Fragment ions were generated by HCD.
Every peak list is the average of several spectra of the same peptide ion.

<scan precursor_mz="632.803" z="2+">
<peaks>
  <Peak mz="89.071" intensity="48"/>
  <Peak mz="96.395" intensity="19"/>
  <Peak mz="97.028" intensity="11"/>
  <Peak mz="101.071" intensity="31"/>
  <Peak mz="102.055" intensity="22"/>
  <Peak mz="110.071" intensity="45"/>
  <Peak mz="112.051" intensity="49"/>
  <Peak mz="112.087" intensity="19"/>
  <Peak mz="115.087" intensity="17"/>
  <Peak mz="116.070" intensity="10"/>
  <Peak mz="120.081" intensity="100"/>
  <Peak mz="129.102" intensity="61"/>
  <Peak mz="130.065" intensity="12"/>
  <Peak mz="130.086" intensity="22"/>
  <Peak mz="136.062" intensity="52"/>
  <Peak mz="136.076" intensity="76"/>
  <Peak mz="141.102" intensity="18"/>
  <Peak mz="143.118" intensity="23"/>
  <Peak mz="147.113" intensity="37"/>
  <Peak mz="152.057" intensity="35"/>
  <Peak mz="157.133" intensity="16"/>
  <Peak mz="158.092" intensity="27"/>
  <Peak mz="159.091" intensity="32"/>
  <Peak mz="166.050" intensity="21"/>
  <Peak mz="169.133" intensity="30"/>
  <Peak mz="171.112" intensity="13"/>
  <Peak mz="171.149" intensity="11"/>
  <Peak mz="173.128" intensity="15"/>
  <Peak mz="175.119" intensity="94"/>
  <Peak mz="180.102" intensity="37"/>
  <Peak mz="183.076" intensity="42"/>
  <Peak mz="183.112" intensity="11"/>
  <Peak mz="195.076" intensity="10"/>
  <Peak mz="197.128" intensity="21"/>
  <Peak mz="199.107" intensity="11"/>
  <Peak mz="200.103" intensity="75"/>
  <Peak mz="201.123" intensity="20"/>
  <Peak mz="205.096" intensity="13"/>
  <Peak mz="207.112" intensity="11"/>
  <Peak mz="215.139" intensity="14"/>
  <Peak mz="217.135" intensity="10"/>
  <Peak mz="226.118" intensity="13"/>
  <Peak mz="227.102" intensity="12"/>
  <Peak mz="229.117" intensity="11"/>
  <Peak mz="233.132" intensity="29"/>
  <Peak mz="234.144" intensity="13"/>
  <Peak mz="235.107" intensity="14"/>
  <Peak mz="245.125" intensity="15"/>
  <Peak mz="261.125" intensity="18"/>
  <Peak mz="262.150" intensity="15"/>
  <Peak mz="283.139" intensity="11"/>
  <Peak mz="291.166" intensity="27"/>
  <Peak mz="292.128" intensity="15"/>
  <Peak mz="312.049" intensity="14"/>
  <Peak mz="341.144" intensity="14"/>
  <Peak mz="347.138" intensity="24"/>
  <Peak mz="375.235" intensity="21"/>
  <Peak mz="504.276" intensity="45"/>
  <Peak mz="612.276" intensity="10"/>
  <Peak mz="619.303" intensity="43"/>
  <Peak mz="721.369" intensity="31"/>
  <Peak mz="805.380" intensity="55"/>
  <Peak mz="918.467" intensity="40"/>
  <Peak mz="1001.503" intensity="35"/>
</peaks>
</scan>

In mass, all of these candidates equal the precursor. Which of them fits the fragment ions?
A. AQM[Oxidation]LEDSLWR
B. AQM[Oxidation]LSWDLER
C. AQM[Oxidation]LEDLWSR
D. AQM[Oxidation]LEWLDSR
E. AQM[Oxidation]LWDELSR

E, sequence AQM[Oxidation]LWDELSR. For the b and y ions, the match counts are 5 for A, 5 for B, 6 for C, 6 for D and 9 for E.

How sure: almost certain, 99%
Annotated peaks: 101.07 (Q immonium) | 102.06 (E immonium) | 112.09 (R-NH3 immonium) | 158.09 (y1-NH3) | 159.09 (W immonium) | 175.12 (y1) | 183.08 (b2-NH3) | 200.10 (b2) | 245.13 (y2-NH3) | 262.15 (y2) | 283.14 (b3-CH4SO) | 347.14 (b3) | 375.24 (y3) | 504.28 (y4) | 619.30 (y5) | 805.38 (y6) | 918.47 (y7) | 1001.50 (y8-CH4SO)